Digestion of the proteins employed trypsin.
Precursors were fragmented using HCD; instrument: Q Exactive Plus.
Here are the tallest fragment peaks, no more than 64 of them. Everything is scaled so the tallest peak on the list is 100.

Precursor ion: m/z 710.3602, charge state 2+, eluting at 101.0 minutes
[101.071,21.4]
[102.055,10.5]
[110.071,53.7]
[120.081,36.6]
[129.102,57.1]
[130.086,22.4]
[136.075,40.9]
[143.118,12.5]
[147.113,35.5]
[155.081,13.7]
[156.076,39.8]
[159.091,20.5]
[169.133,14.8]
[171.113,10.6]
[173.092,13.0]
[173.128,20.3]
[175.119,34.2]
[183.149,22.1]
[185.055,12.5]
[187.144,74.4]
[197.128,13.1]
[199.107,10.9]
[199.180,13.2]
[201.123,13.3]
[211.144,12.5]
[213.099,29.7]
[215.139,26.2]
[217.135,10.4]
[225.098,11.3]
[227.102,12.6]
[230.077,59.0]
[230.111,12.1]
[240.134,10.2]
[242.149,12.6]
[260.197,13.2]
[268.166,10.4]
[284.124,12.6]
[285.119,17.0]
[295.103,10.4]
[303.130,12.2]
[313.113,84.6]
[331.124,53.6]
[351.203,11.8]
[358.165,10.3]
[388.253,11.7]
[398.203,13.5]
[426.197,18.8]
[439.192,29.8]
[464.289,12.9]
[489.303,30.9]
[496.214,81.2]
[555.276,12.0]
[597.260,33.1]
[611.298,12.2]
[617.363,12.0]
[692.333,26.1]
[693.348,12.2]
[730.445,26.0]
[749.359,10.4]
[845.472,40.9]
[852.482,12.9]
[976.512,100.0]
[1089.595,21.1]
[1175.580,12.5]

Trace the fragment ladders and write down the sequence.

Precursor record: m/z 710.3602 | charge 2+ | neutral mass 1418.706 Da.

y series read C-terminus first; origin at water plus a proton (19.018):
y1 147.113: +128.095 = K
y2 260.197: +113.084 = L/I
y3 388.253: +128.056 = Q
y4 489.303: +101.050 = T
y5 617.363: +128.060 = Q
y6 730.445: +113.082 = L/I
y7 845.472: +115.027 = D
y8 976.512: +131.040 = M
y9 1089.595: +113.083 = L/I
Gap between the last y ion and the whole peptide (MH+): 330.12 = residues not identified by this step

From the N-terminus, the b series, with one proton (1.007) as its origin:
b2 230.077: +229.070 = tentatively D + N, order unknown
b3 331.124: +101.047 = T

These singly charged ions give only part of the sequence: {229.070}TLMDLQTQLK. Leu and Ile weigh the same, so both are written L.

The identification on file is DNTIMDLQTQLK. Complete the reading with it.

229.070 Da is DN, whose residues add up to 229.070.
Its calculated mass is 1418.708 Da, and the precursor gives 1418.706.

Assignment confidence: 99%
Fragment ions:
976.512  y8
313.113  b3-H2O
230.077  b2
129.102  y1-H2O
331.124  b3
845.472  y7
147.113  y1
489.303  y4
730.445  y6
130.086  y1-NH3
101.071  immonium Q
1089.595  y9
426.197  b4-H2O
260.197  y2
303.130  a3
617.363  y5
388.253  y3